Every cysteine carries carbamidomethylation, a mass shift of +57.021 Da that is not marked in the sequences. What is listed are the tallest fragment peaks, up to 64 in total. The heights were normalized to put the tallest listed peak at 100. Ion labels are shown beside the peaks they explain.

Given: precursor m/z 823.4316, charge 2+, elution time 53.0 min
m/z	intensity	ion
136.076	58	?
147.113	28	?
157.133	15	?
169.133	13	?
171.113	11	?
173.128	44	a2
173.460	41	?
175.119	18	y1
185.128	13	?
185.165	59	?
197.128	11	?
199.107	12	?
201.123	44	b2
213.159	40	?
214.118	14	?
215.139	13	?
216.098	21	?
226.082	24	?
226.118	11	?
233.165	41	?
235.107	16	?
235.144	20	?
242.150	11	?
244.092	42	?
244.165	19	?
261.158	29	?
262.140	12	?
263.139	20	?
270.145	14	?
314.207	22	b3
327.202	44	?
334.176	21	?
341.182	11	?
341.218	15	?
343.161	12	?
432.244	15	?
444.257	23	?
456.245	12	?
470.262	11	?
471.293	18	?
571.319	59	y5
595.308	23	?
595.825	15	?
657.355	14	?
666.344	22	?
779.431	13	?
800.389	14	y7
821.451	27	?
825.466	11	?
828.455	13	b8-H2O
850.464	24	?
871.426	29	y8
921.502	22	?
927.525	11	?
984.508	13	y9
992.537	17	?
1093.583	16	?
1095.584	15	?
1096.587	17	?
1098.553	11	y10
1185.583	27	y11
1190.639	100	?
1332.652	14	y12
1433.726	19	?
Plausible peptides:
#1 TVLFSNLANDPAVER (0.99)
Monoisotopic mass: 1644.8471 Da
Bond coverage: 9 of 14
Precursor neutral mass: 1644.849 Da

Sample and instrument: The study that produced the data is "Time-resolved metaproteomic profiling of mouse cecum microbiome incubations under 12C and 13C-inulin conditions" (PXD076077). The proteins were cleaved with trypsin. The instrument in this experiment was Orbitrap Fusion; ions were fragmented by HCD.